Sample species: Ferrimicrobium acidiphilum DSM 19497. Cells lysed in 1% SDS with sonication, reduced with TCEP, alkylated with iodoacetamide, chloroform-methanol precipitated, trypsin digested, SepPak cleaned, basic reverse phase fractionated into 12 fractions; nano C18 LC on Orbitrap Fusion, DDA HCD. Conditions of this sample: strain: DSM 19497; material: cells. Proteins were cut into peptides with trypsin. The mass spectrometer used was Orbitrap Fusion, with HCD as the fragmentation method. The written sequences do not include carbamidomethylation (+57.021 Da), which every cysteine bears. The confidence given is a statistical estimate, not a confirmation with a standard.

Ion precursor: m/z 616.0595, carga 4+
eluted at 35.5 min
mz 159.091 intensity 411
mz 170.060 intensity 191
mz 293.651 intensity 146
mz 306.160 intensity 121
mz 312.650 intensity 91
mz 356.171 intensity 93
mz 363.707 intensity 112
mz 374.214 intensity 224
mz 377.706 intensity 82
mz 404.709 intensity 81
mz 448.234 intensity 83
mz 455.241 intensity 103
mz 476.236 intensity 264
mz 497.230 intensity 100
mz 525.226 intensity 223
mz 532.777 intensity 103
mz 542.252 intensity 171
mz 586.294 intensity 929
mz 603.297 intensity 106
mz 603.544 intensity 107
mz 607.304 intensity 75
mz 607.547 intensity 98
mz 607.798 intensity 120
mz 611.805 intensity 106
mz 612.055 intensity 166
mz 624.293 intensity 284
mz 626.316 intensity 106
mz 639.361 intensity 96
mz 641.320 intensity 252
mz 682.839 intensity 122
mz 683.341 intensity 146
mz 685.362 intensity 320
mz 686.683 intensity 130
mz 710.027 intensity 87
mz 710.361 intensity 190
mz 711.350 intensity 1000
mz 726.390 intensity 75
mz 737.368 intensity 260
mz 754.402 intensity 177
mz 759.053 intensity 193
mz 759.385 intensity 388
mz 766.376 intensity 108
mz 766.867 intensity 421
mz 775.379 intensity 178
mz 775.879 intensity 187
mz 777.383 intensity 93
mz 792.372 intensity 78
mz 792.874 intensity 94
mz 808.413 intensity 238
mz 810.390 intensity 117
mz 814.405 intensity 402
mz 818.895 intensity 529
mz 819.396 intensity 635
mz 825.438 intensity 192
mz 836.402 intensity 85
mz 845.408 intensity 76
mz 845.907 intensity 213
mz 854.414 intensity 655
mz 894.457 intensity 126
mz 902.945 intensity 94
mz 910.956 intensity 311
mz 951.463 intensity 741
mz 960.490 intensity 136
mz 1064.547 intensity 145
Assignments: 374.214: y3 +QAR; 586.294: y5 +PD; 293.651: y5++; 685.362: y6 +V; 814.405: y7 +E; 951.463: y8 +H; 476.236: y8++; 1064.547: y9 +I; 532.777: y9++; 682.839: y11++ +NW; 711.350: y12++ +G; 775.379: y13++ +Q; 818.895: y14++ +S; 854.414: y15++ +A; 910.956: y16++ +L; 960.490: y17++ +V; 710.027: y19+++ +AH; 759.053: y20+++ +F; 542.252: b4; 641.320: b5 +V; 754.402: b6 +L; 377.706: b6++; 825.438: b7 +A; 766.376: y13-H2O++; 766.867: y13-NH3++; 845.408: y15-H2O++; 845.907: y15-NH3++; 894.457: b8-H2O; 306.160: a2; 611.805: precursor-NH3++++; 356.171: int FAH; 455.241: int FAHV; 159.091: imm W; 612.055: precursor-NH3++++ M+1; 683.341: y11++ M+1; 710.361: y19+++ M+1; 759.385: y20+++ M+1; 775.879: y13++ M+1; 819.396: y14++ M+1
Top hit: WFAHVLASQGNWIHEVPDQAR
Probability correct: 99%
Runners-up: none in contention
Error: +0.1 ppm | Species: Ferrimicrobium acidiphilum | Stretches of unproven order: A3-H4, N11-W12, P17-D18, Q19-R21